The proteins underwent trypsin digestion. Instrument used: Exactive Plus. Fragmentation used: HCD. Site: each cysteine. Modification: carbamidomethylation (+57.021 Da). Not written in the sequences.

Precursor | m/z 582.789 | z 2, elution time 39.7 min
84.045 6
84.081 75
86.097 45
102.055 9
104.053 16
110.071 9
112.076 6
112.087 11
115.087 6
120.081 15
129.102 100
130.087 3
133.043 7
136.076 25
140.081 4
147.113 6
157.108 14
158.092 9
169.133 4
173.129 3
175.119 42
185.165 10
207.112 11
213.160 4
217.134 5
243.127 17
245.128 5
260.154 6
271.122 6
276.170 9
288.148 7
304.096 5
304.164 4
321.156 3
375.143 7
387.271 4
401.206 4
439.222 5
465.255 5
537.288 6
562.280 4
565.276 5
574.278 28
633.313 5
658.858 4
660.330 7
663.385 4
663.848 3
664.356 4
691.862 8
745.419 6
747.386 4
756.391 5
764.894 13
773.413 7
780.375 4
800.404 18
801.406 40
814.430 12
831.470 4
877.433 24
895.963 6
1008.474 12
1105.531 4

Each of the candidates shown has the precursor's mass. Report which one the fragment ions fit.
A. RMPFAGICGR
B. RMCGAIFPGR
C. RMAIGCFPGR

A, RMPFAGICGR. Number of matched b and y ions: 10 for A, 5 for B and 5 for C.

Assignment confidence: 0.99
Fragment ions: 86.097 is imm(L/I); 175.119 is y1; 574.278 is precursor-NH3++; 877.433 is y8; 104.053 is imm(M); 120.081 is imm(F); 157.108 is y1-H2O; 1008.474 is y9; 112.087 is imm(R-NH3); 158.092 is y1-NH3; 773.413 is b7; 660.330 is b6; 288.148 is b2; 133.043 is imm(C(cam)); 375.143 is y3-NH3; 260.154 is a2; 271.122 is b2-NH3; 745.419 is a7; 756.391 is b7-NH3; 633.313 is y6; 439.222 is y8++; 562.280 is y5; 780.375 is y7